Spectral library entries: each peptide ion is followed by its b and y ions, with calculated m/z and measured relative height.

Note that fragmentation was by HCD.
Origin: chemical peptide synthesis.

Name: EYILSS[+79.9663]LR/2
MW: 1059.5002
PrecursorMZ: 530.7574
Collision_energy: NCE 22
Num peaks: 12
175.119 14 y1
288.203 8 y2
293.113 36 b2
328.162 8 y5++
384.704 22 y6++
406.197 15 b3
455.201 16 y3
466.236 4 y7++
519.281 5 b4
542.233 76 y4
655.317 100 y5
768.402 44 y6

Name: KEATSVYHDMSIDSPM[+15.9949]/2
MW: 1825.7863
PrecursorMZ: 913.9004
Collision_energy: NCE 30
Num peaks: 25
166.053 14 y1
258.145 2 b2
263.106 100 y2
329.182 2 b3
350.138 17 y3
430.230 2 b4
465.165 1 y4
516.243 2 b9++
578.249 1 y5
581.763 2 b10++
616.330 2 b6
625.280 3 b11++
681.822 1 b12++
739.335 4 b13++
779.393 4 b7
782.851 4 b14++
916.452 6 b8
1031.479 4 b9
1048.407 5 y9
1162.520 4 b10
1211.471 2 y10
1249.552 3 b11
1362.636 2 b12
1477.663 4 b13
1564.695 4 b14

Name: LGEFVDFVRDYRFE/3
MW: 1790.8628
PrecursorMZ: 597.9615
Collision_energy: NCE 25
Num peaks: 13
148.060 3 y1
171.113 16 b2
300.155 10 b3
443.214 2 y6++
447.224 2 b4
492.749 1 y7++
566.283 9 y8++
614.293 6 y4
623.796 19 y9++
673.330 26 y10++
746.865 50 y11++
811.386 40 y12++
839.897 100 y13++

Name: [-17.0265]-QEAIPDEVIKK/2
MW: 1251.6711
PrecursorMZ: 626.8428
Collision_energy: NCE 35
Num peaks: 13
147.113 5 y1
241.082 6 b2
275.208 13 y2
312.119 23 b3
388.292 11 y3
414.745 35 y7++
425.203 3 b4
471.287 2 y8++
487.360 5 y4
616.403 10 y5
731.430 6 y6
828.483 100 y7
941.567 1 y8

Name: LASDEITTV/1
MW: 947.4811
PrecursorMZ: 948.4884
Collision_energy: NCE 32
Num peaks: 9
185.128 21 b2
219.134 11 y2
272.160 11 b3
320.182 5 y3
387.187 31 b4
516.230 100 b5
629.314 20 b6
730.362 10 b7
831.409 4 b8

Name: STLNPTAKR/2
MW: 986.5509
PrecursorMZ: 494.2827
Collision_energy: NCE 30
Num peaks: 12
175.119 14 y1
189.087 13 b2
286.679 12 y5++
302.171 3 b3
343.701 13 y6++
400.243 9 y7++
416.214 10 b4
450.767 5 y8++
475.299 2 y4
572.352 100 y5
686.394 34 y6
799.478 14 y7

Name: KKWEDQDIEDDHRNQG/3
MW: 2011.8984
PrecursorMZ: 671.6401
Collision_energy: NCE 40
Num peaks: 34
129.102 69 b2++
204.098 2 y2
257.197 14 b2
306.154 11 y5++
318.141 3 y3
344.177 2 b5++
363.668 6 y6++
408.206 4 b6++
421.181 5 y7++
443.277 6 b3
465.719 12 b7++
474.242 25 y4
485.702 6 y8++
522.261 2 b8++
572.319 5 b4
586.783 2 b9++
599.758 3 y10++
611.301 100 y5
663.787 2 y11++
687.346 8 b5
721.301 6 y12++
726.328 22 y6
785.822 5 y13++
815.405 2 b6
841.355 29 y7
878.862 7 y14++
930.432 16 b7
942.909 3 y15++
970.397 37 y8
1043.516 3 b8
1083.481 13 y9
1198.508 7 y10
1326.567 2 y11
1441.594 2 y12

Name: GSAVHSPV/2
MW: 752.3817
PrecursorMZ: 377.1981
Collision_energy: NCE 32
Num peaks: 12
118.086 19 y1
145.061 69 b2
215.139 100 y2
216.098 6 b3
302.171 38 y3
305.171 5 y6++
348.687 4 y7++
439.230 33 y4
452.225 8 b5
538.298 20 y5
539.257 14 b6
609.336 26 y6

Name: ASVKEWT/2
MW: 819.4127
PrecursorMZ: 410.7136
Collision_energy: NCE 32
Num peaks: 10
120.066 100 y1
159.076 40 b2
258.145 10 b3
306.145 13 y2
386.240 5 b4
515.282 41 b5
563.282 44 y4
662.351 26 y5
701.362 6 b6
749.383 12 y6

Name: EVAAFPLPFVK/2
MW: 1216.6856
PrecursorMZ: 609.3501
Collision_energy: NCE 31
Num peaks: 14
147.113 10 y1
229.118 22 b2
246.181 7 y2
300.155 19 b3
350.723 13 y6++
371.193 11 b4
424.257 9 y7++
490.302 76 y4
518.261 2 b5
603.386 7 y5
700.439 100 y6
847.508 38 y7
918.545 20 y8
989.582 38 y9

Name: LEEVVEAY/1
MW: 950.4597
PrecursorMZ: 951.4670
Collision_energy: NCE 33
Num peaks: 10
182.081 8 y1
243.134 61 b2
253.118 9 y2
372.177 100 b3
382.161 2 y3
471.245 51 b4
481.229 2 y4
570.313 8 b5
699.356 3 b6
770.393 2 b7

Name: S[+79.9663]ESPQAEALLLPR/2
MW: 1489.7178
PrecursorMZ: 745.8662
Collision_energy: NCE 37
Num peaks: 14
175.119 14 y1
272.172 57 y2
297.048 6 b2
384.080 4 b3
385.256 35 y3
498.340 27 y4
554.330 21 y10++
611.424 27 y5
682.461 55 y6
811.504 56 y7
882.541 100 y8
1010.599 36 y9
1107.652 51 y10
1194.684 3 y11

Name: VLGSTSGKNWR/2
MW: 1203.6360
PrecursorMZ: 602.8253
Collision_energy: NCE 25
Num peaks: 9
213.160 4 b2
468.238 2 y8++
496.749 12 y9++
553.291 7 y10++
603.336 100 y4
660.358 1 y5
747.390 2 y6
848.437 2 y7
992.491 9 y9